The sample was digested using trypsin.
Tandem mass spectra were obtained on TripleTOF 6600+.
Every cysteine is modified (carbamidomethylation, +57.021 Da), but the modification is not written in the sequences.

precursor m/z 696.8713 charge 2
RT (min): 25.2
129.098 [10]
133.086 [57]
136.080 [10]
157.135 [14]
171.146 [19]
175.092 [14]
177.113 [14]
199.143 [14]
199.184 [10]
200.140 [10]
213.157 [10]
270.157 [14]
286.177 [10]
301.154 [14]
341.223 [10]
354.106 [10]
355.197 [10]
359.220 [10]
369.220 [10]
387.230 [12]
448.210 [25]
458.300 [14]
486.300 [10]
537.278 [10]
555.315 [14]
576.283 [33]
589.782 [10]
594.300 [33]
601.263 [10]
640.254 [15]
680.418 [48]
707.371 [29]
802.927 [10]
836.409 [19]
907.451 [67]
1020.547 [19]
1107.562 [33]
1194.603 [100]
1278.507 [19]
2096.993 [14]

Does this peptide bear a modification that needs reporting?
No reportable modification.

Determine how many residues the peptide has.
The peptide has 13 residues.

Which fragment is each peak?
y_6+: 707.371
y_7+: 836.409
y_8+: 907.451
y_9+: 1020.547
y_10+: 1107.562
y_11+: 1194.603
b_2+: 199.143
b_3+: 286.177
b_5+: 486.300
y_5-H2O+: 576.283
b_4-H2O+: 355.197
a_2+: 171.146
a_5+: 458.300

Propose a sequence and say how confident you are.
VVSSLAELGQFDK - 99%

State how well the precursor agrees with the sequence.
The deviation from the calculated m/z of 696.8721 is -1.1 ppm.

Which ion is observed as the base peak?
Peak at m/z 1194.603, assigned y_11+: the last 11 residues (SSLAELGQFDK), charge 1+.